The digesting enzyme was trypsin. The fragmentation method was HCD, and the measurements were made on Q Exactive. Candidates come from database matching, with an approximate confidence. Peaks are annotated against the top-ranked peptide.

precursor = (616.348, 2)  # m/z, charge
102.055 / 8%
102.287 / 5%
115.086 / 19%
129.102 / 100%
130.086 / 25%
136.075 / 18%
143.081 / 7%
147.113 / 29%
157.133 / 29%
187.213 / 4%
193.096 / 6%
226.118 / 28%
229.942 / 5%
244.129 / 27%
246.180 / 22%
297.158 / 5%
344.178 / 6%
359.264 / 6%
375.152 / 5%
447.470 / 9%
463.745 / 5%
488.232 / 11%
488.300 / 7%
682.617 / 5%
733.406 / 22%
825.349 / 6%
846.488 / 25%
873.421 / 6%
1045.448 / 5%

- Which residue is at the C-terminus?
  K, that is, lysine.

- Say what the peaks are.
  147.113 is y1 | 246.180 is y2 | 359.264 is y3 | 733.406 is y7 | 846.488 is y8 | 143.081 is b2 | 873.421 is b9 | 129.102 is y1-H2O | 130.086 is y1-NH3 | 115.086 is a2 | 344.178 is int. TQ[Deamidated]I | 375.152 is int. GSTQ[Deamidated]

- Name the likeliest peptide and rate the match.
  1) AADKLGSTQ[Deamidated]IVK (fairly high)

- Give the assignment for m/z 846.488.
  The ion y8 accounts for m/z 846.488: the last 8 residues (LGSTQIVK), charge 1+.

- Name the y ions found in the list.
  y1, y2, y3, y7 and y8.

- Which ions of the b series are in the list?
  b2 and b9.

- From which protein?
  BPI fold-containing family B member 1 (BPIFB1, Q8TDL5), residues 328 to 339.